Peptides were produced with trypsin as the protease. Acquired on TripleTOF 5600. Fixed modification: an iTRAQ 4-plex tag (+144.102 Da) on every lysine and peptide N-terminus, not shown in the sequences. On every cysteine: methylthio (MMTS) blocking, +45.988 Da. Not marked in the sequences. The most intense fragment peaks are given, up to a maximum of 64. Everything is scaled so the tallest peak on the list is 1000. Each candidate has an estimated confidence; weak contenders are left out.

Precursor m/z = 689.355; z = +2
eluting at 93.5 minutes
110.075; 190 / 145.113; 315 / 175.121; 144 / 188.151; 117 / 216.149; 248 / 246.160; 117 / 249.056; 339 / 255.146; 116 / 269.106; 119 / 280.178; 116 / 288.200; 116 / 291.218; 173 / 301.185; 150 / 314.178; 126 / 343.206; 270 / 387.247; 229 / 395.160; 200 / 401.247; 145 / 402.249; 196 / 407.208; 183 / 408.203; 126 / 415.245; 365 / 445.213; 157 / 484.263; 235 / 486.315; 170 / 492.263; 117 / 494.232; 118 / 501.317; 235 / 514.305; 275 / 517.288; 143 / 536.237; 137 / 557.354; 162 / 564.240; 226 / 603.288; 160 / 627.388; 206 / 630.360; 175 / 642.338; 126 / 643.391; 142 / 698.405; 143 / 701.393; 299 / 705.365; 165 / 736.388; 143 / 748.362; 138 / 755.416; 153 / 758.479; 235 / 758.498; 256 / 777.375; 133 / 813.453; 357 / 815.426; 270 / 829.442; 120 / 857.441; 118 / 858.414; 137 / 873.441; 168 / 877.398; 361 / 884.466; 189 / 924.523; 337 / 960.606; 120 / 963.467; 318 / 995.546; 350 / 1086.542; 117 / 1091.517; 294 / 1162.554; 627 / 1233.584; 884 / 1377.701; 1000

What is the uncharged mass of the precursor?
That works out to 1376.695 Da: (m/z − 1.00728) × 2.

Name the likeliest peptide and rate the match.
AAQCLAEVGAVR
Probability: 99%

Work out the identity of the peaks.
175.12 (y1) | 402.25 (y4) | 501.32 (y5) | 630.36 (y6) | 701.39 (y7) | 963.47 (y9) | 1091.52 (y10) | 1162.55 (y11) | 216.15 (b1) | 415.25 (b3) | 564.24 (b4) | 748.36 (b6) | 877.40 (b7) | 188.15 (a1) | 387.25 (a3)

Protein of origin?
4-diphosphocytidyl-2-C-methyl-D-erythritol kinase (ispE, A0A2W1KEK4), residues 70 to 81.

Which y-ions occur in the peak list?
y1, y4, y5, y6, y7, y9, y10 and y11.

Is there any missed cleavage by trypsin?
Count: 0.

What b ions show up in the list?
b1, b3, b4, b6 and b7.